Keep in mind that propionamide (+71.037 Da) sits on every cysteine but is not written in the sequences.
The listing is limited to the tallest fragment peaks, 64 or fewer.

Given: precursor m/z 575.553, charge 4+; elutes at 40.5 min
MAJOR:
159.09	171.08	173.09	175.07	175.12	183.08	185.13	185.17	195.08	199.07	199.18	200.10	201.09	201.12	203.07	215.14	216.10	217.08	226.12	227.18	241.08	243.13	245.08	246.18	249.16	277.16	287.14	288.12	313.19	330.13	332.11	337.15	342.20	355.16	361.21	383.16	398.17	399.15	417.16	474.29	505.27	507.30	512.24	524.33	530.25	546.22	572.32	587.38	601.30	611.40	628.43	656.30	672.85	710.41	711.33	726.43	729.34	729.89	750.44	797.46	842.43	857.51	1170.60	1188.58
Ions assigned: 175.12 (y1+), 628.43 (y5+), 507.30 (y9++), 672.85 (y12++), 185.13 (b2+), 313.19 (b3+), 729.34 (b7+), 842.43 (b8+), 611.40 (y5-NH3+), 726.43 (y6-NH3+), 797.46 (y7-NH3+), 512.24 (b5-NH3+), 711.33 (b7-H2O+), 287.14 (internal AQS), 288.12 (internal SEA), 330.13 (internal EAE), 332.11 (internal SDE), 417.16 (internal SEAE)
Match: IAQSEAELISDEAQADLALRR
ID confidence: 90%
PTMs: none
Calculated monoisotopic mass: 2298.1816 Da
Cleavages seen: 8 of 20
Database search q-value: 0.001
Taxon: Homo sapiens

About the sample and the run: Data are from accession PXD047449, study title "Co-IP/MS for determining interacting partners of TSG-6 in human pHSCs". The sample comes from Homo sapiens. Sample conditions: material: primary hepatic stellate cells; treatment: recombinant His-tagged TSG-6; time: 2 h; extract: anti-His tag co-immunoprecipitation. The digesting enzyme was trypsin. Spectra were recorded on Orbitrap Fusion using HCD fragmentation.